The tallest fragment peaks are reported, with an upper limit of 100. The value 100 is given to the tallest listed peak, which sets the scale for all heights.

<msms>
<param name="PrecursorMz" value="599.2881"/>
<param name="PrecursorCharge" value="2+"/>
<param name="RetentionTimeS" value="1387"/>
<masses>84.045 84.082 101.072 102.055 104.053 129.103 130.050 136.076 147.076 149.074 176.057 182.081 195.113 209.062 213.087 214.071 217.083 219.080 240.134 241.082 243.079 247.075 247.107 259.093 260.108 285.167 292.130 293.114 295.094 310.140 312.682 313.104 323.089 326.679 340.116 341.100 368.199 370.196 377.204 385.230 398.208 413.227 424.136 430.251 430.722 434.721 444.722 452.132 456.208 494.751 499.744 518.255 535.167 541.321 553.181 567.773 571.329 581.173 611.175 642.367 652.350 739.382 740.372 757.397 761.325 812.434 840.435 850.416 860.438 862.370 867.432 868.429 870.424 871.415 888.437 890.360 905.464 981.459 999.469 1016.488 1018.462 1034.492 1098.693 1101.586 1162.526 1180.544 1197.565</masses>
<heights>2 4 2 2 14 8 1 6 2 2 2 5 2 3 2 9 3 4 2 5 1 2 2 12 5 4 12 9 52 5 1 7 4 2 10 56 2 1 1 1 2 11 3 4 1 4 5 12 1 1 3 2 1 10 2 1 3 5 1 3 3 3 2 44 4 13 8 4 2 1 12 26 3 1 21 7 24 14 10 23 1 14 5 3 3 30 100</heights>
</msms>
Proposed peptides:
#1 RQQKTDMQY, probability 99%
Mods: none | Share of listed intensity explained: 42% | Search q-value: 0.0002 | Observed mass: 1196.562 Da
Interpreted peaks: 1197.565 precursor; 757.397 b6; 1016.488 b8; 888.437 b7; 104.053 imm(M); 292.130 y2-H2O; 413.227 b3; 999.469 b8-NH3; 541.321 b4; 293.114 y2-NH3; 136.076 imm(Y); 444.722 b7++; 182.081 y1; 310.140 y2; 84.082 imm(K-NH3); 285.167 b2; 870.424 b7-H2O; 642.367 b5; 739.382 b6-H2O; 499.744 b8-H2O++; 101.072 imm(Q); 84.045 imm(Q-NH3); 740.372 b6-NH3; 860.438 a7; 370.196 b6-H2O++; 385.230 a3; 312.682 b5-H2O++; 871.415 b7-NH3

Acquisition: The sample originates from Homo sapiens. The sample: material: ovarian tumor tissue; clinical group: high-grade serous ovarian carcinoma; extract: MHC class I immunoprecipitated peptides (W6/32). Enzyme: none (no digestion step). Acquisition instrument: Q Exactive HF.